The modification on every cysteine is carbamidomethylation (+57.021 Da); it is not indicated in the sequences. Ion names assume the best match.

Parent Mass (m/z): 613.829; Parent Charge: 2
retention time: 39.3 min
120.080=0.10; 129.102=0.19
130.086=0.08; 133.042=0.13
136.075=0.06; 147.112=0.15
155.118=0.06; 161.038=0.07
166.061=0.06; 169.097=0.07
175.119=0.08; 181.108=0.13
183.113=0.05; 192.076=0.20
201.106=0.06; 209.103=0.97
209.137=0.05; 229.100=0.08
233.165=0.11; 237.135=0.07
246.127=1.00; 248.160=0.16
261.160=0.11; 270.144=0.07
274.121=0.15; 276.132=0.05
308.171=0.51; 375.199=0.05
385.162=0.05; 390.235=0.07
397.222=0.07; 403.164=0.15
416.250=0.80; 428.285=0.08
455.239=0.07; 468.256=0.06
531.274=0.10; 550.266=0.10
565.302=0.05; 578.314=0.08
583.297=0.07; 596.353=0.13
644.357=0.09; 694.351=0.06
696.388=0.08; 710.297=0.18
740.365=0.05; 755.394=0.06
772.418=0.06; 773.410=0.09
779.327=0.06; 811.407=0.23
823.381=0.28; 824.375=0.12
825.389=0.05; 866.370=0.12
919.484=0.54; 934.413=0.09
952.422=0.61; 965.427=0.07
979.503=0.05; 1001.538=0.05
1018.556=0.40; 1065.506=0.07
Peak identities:
- b2, 209.10
- y4, 416.25
- y8, 919.48
- b3, 308.17
- y9, 1018.56
- b7, 811.41
- y1-H2O, 129.10
- y2, 248.16
- y1, 147.11
- a2, 181.11
- y5, 531.27
- immonium F, 120.08
- y6, 644.36
- b6, 696.39
- y10++, 578.31
- y1-NH3, 130.09
- b4, 455.24
- internal PAT, 270.14
- b5, 583.30
- internal HV, 237.14
- internal PA, 169.10
- y7-NH3, 755.39
- y7, 772.42
- internal HV-CO, 209.14
- b9, 979.50
- internal VFQ, 375.20
- internal FQ, 276.13
Best hit: AHVFQIDPATK, 0.99
Modified residues: none
Theoretical neutral mass: 1225.6455 Da
Bond coverage: 9 of 10
Order not shown by the fragments: P8-A9
Probable co-eluting peptide: CIELCCGSVK (2+, m/z 613.27): b2 274.12, y4 390.24, b3 403.16, y5 550.27, y6 710.30, y7 823.38, y8 952.42, y9 1065.51

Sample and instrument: Organism of origin: Homo sapiens. Experimental condition: material: retinal pigment epithelium, organelle-enriched fraction; clinical group: no AMD (Minnesota Grading System stage 1). Digested with trypsin. Measurements were performed with Orbitrap Fusion Lumos as the instrument.